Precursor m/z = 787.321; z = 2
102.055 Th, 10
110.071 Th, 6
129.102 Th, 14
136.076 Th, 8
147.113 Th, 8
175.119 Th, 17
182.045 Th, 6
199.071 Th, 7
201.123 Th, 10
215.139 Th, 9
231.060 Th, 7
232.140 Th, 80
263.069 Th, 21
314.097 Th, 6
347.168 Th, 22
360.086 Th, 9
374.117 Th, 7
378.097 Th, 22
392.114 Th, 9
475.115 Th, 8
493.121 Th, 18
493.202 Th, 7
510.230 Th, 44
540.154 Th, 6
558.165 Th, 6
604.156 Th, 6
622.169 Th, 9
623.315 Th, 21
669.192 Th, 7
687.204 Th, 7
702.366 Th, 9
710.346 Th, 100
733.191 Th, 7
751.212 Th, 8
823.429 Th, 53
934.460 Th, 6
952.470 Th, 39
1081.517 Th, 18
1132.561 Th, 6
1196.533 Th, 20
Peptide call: DDM[Oxidation]DEEISIYDGR
Est. probability: 0.99
Modifications: oxidation on M3 | Molecular formula: C63H96N16O29S | Monoisotopic mass: 1572.6250 Da | Intensity explained: 88% | Bonds covered: 11 of 12 | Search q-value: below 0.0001 | From protein: Calmegin (CLGN, O14967) | Location: 82-94 | Neutral mass: 1572.627 Da
Peak identities: 175.119 -> y1, 232.140 -> y2, 347.168 -> y3, 510.230 -> y4, 623.315 -> y5, 710.346 -> y6, 823.429 -> y7, 952.470 -> y8, 1081.517 -> y9, 1196.533 -> y10, 231.060 -> b2, 378.097 -> b3, 493.121 -> b4, 622.169 -> b5, 751.212 -> b6, 493.202 -> y4-NH3, 934.460 -> y8-H2O, 314.097 -> b3-CH4SO, 360.086 -> b3-H2O, 475.115 -> b4-H2O, 558.165 -> b5-CH4SO, 604.156 -> b5-H2O, 733.191 -> b6-H2O, 201.123 -> int. IS, 263.069 -> int. DM[Oxidation], 374.117 -> int. DEE, 392.114 -> int. M[Oxidation]DE, 102.055 -> E immonium, 136.076 -> Y immonium

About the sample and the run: The specimen is from Homo sapiens. Sample conditions: strain: VCaP; material: prostate cancer cell line. Protein cleavage by trypsin. Spectra were recorded on Q Exactive Plus using HCD fragmentation.